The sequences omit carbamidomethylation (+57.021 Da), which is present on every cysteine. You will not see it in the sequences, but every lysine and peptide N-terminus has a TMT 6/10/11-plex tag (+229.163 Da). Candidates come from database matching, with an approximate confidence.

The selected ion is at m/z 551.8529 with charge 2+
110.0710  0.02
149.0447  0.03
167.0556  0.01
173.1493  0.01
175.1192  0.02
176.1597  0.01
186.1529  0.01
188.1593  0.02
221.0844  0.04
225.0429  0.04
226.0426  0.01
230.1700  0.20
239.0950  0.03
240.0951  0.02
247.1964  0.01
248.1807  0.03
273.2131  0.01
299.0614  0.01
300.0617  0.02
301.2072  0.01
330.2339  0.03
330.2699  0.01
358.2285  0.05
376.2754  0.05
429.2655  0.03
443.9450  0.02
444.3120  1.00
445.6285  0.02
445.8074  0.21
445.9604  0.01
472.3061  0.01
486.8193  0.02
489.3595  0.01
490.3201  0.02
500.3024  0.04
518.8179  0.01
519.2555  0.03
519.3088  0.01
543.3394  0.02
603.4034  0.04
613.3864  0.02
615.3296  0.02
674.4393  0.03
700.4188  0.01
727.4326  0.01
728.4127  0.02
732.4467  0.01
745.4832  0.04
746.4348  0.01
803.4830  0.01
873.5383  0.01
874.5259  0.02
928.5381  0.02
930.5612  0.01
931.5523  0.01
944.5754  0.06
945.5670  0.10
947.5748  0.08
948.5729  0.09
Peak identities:
376.28 → y_1
489.36 → y_2
603.40 → y_4
301.21 → b_1
500.30 → b_4
727.43 → b_7
273.21 → a_1
472.31 → a_4
543.34 → precursor-NH3^2+
230.17 → tag ion
Call: AAAGGGLK - probable, 85%; alternatively AAGAGGLK - unlikely, 5%
The order of two neighbouring residues is in doubt.
Modifications: only the fixed ones
Formula: C43[13C]8H89N11[15N]2O13
Theoretical neutral mass: 1101.6912 Da
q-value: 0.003
Source protein: AHNAK nucleoprotein 2 (Ahnak2, A0A8I6AAE1)
Protein's organism: Rattus norvegicus
Neutral mass: 1101.691 Da
Order not shown by the fragments: A2-G4

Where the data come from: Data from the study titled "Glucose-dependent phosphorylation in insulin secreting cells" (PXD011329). Species: Rattus norvegicus. Experimental condition: strain: INS-1E; material: cell lysate; medium: Krebs-Ringer bicarbonate HEPES buffer; multiplexed conditions: high glucose 16.7 mM and low glucose 2.5 mM at 5, 30 and 60 min. Proteins were proteolysed with trypsin. For these measurements the instrument was LTQ Orbitrap Elite.